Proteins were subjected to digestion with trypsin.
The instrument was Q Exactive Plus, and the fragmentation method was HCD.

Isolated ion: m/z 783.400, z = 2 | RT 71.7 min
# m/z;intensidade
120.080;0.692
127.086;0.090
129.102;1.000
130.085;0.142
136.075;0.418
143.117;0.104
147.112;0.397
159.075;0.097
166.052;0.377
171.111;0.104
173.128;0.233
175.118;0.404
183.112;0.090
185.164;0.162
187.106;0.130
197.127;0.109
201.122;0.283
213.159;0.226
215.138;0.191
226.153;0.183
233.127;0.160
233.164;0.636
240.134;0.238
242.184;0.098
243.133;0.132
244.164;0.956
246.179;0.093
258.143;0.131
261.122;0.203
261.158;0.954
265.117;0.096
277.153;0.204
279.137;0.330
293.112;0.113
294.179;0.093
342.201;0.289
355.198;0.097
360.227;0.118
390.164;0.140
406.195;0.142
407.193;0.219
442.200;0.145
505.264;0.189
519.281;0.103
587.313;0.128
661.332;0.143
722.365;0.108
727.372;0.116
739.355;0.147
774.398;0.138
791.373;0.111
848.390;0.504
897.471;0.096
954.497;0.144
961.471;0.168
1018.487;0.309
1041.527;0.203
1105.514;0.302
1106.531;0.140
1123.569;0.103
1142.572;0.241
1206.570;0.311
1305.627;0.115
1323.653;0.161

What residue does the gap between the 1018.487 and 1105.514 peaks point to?
With a residue mass of 87.032, serine (S) matches the gap of 87.027.

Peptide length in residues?
The peptide is 16 residues long.

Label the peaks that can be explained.
147.112 = y1 | 244.164 = y2 | 587.313 = y6 | 791.373 = y8 | 848.390 = y9 | 961.471 = y10 | 1018.487 = y11 | 1105.514 = y12 | 1206.570 = y13 | 1305.627 = y14 | 261.158 = b2 | 360.227 = b3 | 129.102 = y1-H2O | 130.085 = y1-NH3 | 226.153 = y2-H2O | 355.198 = y3-NH3 | 727.372 = y8-CH4SO | 897.471 = y10-CH4SO | 954.497 = y11-CH4SO | 1041.527 = y12-CH4SO | 1142.572 = y13-CH4SO | 233.164 = a2 | 774.398 = parent-H2O^2+ | 143.117 = int. GL-CO | 171.111 = int. GL | 173.128 = int. VT-CO | 183.112 = int. VT-H2O | 201.122 = int. VT | 240.134 = int. SGL-H2O | 258.143 = int. SGL | 120.080 = imm. F

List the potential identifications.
{"LFVTSGLGGM(ox)SGAQPK": 0.99}